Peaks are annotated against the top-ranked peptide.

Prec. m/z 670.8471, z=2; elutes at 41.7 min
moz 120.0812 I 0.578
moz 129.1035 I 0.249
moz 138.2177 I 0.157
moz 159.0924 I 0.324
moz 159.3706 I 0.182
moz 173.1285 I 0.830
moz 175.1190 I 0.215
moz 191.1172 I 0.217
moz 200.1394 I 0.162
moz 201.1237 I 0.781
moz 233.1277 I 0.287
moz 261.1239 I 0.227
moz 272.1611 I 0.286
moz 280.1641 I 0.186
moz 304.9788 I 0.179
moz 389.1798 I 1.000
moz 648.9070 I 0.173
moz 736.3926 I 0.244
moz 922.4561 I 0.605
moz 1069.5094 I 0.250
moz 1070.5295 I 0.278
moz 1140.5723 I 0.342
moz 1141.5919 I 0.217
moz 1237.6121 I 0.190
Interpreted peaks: 175.12 is y1, 736.39 is y6, 922.46 is y8, 1140.57 is y10, 201.12 is b2, 272.16 is b3, 173.13 is a2, 120.08 is F immonium
Rank 1: SLAFGEADYIVR (prob. 0.90)
Molecular formula: C61H93N15O19 | Mass error: +1.8 ppm | Matched intensity: 48% | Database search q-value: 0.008 | Protein: Putative transposase InsL for insertion sequence element IS186A (insL1, P0CF91) | Residues the ladder does not order: S1-L2, G5-E6, A7-V11

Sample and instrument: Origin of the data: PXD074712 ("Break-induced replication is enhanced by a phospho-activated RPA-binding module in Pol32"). The study's record names Escherichia coli and Saccharomyces cerevisiae. The enzyme used for digestion was trypsin. Fragment spectra were generated by HCD and measured on Orbitrap Exploris 480.